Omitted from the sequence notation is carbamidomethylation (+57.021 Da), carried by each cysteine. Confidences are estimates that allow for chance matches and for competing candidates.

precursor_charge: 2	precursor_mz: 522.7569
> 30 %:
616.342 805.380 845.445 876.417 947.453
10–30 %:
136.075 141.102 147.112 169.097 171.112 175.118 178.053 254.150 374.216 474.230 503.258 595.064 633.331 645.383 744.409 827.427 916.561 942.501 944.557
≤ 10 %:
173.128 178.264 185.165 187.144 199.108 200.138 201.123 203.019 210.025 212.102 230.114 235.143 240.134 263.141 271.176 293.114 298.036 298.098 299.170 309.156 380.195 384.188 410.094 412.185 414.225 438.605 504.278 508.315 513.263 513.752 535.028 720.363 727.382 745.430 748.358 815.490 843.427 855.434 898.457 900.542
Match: PAAGDENSKR (0.99)
PTMs: none; Monoisotopic mass: 1043.4996 Da; Error: -0.3 ppm; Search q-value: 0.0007; Source protein: 28S rRNA (cytosine-C(5))-methyltransferase (Nop2, Q922K7); Species: Mus musculus; Observed mass: 1043.499 Da
Fragment annotation:
mz,ion
141.102,a2
169.097,b2
175.118,y1
240.134,b3
384.188,a5
412.185,b5
474.230,y9(2+)
513.752,p-H2O(2+)
633.331,y5
748.358,y6
805.380,y7
876.417,y8
947.453,y9

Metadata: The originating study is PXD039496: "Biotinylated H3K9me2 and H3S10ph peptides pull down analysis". The sample under study is from Mus musculus. Recorded for this sample: strain: EGFP-SSC cell line; material: spermatogonial stem cell lysate; treatment: H3S10ph peptide bait; time: 48 h differentiation co-culture; extract: biotin-streptavidin peptide pull-down, on-bead digest. Proteins were proteolysed with trypsin. MS used: Orbitrap Fusion Lumos. Note that fragments of known charge are reported as if singly charged.